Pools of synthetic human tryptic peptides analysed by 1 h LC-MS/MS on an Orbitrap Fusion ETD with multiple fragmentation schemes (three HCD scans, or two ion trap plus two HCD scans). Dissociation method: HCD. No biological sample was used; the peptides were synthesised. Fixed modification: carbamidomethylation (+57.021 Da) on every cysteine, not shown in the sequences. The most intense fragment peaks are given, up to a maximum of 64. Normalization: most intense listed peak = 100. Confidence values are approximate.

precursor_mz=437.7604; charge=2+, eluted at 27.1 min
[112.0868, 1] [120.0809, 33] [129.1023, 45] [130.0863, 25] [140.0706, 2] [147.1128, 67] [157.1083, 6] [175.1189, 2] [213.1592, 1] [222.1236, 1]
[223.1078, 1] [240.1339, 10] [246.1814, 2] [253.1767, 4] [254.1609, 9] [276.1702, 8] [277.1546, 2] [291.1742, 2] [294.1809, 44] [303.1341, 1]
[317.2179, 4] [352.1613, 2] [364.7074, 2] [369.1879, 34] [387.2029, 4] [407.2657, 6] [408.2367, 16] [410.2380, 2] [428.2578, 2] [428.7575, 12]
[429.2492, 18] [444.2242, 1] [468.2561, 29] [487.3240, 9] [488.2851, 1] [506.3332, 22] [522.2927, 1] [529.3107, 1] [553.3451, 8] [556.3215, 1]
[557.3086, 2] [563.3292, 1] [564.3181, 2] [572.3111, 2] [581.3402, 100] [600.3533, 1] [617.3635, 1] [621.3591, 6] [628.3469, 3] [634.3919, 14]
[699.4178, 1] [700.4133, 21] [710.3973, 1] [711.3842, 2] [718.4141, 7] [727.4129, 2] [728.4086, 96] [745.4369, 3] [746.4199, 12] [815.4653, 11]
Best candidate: RPDVLFK
Match probability: 0.99
Next best: none
Formula: C41H67N11O10
Error: -1.1 ppm
Observed mass: 873.506 Da
Matched peaks:
[112.0868, 1] [R-NH3 immonium] [120.0809, 33] [F immonium] [129.1023, 45] [y1-H2O+] [130.0863, 25] [y1-NH3+] [140.0706, 2] [unassigned] [147.1128, 67] [y1+] [157.1083, 6] [unassigned] [175.1189, 2] [unassigned] [213.1592, 1] [VL internal] [222.1236, 1] [unassigned]
[223.1078, 1] [unassigned] [240.1339, 10] [unassigned] [246.1814, 2] [unassigned] [253.1767, 4] [unassigned] [254.1609, 9] [b2+] [276.1702, 8] [y2-H2O+] [277.1546, 2] [y2-NH3+] [291.1742, 2] [b5++] [294.1809, 44] [y2+] [303.1341, 1] [unassigned]
[317.2179, 4] [unassigned] [352.1613, 2] [b3-NH3+] [364.7074, 2] [b6++] [369.1879, 34] [b3+] [387.2029, 4] [unassigned] [407.2657, 6] [y3+] [408.2367, 16] [unassigned] [410.2380, 2] [unassigned] [428.2578, 2] [unassigned] [428.7575, 12] [precursor-H2O++]
[429.2492, 18] [precursor-NH3++] [444.2242, 1] [unassigned] [468.2561, 29] [b4+] [487.3240, 9] [unassigned] [488.2851, 1] [unassigned] [506.3332, 22] [y4+] [522.2927, 1] [unassigned] [529.3107, 1] [unassigned] [553.3451, 8] [a5+] [556.3215, 1] [unassigned]
[557.3086, 2] [unassigned] [563.3292, 1] [b5-H2O+] [564.3181, 2] [b5-NH3+] [572.3111, 2] [PDVLF internal] [581.3402, 100] [b5+] [600.3533, 1] [unassigned] [617.3635, 1] [unassigned] [621.3591, 6] [y5+] [628.3469, 3] [unassigned] [634.3919, 14] [unassigned]
[699.4178, 1] [unassigned] [700.4133, 21] [a6+] [710.3973, 1] [b6-H2O+] [711.3842, 2] [b6-NH3+] [718.4141, 7] [y6+] [727.4129, 2] [unassigned] [728.4086, 96] [b6+] [745.4369, 3] [unassigned] [746.4199, 12] [unassigned] [815.4653, 11] [unassigned]